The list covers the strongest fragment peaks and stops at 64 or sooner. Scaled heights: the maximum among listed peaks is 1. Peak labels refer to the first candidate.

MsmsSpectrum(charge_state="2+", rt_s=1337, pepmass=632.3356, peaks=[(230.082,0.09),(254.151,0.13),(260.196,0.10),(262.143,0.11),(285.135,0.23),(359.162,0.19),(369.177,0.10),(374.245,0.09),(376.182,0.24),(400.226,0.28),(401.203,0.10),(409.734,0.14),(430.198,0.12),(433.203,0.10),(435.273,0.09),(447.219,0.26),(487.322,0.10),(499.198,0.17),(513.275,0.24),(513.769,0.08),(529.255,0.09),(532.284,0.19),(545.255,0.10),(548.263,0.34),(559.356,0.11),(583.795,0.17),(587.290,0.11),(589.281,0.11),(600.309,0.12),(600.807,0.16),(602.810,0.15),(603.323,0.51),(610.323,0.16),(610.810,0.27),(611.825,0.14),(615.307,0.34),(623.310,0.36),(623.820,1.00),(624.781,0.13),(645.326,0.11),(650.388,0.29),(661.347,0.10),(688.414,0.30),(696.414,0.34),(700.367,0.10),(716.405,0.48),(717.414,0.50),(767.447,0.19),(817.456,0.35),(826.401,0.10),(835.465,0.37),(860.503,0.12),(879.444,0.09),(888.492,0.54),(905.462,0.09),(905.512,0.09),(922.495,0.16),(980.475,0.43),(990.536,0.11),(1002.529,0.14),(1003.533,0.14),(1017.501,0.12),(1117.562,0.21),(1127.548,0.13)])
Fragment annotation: {"y2 +DK": 262.143, "y3 +N": 376.182, "y4 +A": 447.219, "y5 +T": 548.263, "y6 +I": 661.347, "y8 +FA": 879.444, "b4": 532.284, "b5 +A": 603.323, "b6 +I": 716.405, "b7 +T": 817.456, "b8 +A": 888.492, "b9 +N": 1002.529, "b10 +D": 1117.562, "y3-NH3": 359.162, "y4-NH3": 430.198, "b7-H2O++": 400.226, "a6": 688.414, "precursor-NH3++": 623.820, "b9 isotope": 1003.533}
Call: RVEFAITANDK, probability 99%
Mods: none
Formula: C55H90N16O18
Precursor error: -4.2 ppm
Matched intensity: 43%
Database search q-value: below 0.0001
Neutral mass: 1262.657 Da
Order taken from the database: R1-E3

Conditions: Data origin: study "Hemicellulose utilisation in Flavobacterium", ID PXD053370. Source organism: Flavobacterium sp. F52. The sample: material: whole cells; medium: minimal A medium with glucose. The enzyme used for digestion was trypsin. Run on Orbitrap Fusion.